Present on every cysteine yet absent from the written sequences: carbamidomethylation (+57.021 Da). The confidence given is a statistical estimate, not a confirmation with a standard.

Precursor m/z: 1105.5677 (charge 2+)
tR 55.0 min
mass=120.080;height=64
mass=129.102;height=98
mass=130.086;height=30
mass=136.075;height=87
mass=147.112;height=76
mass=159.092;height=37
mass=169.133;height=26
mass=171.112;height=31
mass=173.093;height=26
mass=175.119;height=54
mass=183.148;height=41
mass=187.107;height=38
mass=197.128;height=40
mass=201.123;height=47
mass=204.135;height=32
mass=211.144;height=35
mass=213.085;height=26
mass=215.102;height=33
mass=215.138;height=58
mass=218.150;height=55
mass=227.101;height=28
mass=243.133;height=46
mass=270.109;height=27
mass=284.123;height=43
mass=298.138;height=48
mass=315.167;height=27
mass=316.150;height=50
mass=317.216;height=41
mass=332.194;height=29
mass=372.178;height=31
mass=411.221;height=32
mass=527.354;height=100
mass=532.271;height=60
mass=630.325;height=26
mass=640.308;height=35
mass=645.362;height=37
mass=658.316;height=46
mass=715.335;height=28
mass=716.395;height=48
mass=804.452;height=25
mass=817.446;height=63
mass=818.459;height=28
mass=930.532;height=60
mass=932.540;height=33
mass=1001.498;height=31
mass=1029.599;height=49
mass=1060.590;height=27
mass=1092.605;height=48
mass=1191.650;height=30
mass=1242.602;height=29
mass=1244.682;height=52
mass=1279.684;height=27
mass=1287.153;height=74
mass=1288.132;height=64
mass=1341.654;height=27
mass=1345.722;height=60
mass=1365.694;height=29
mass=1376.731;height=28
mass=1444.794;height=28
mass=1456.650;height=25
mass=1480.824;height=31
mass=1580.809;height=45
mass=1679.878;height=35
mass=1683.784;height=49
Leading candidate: DVTIEEFNAVAHELDPIVAK, 90%
Precursor error: -2.6 ppm
Explained intensity: 33%
Bonds covered: 7 of 19
Residues whose order the peaks leave open: D1-V2, I4-V10, A11-D15, P16-I17
Peak annotations:
mz,ion
147.112,y1
218.150,y2
317.216,y3
527.354,y5
1092.605,y10
215.102,b2
316.150,b3
1683.784,b15
129.102,y1-H2O
130.086,y1-NH3
201.123,y2-NH3
1244.682,y12-H2O
298.138,b3-H2O
411.221,b4-H2O
187.107,a2
372.178,internal IEE
120.080,immonium F

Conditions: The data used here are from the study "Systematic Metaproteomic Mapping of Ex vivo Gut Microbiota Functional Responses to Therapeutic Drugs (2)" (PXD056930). The study tests how 312 therapeutic compounds affect the metaproteomes of six ex vivo cultured human gut microbiota, looking at functional redundancy and antimicrobial resistance proteins. This deposit holds two label-free runs from the drug-screen plates. Experimental condition: organism: human gut metagenome; material: feces (ex vivo cultured gut microbiota). Digest: trypsin. The mass spectrometer used was Orbitrap Exploris 480, with HCD as the fragmentation method.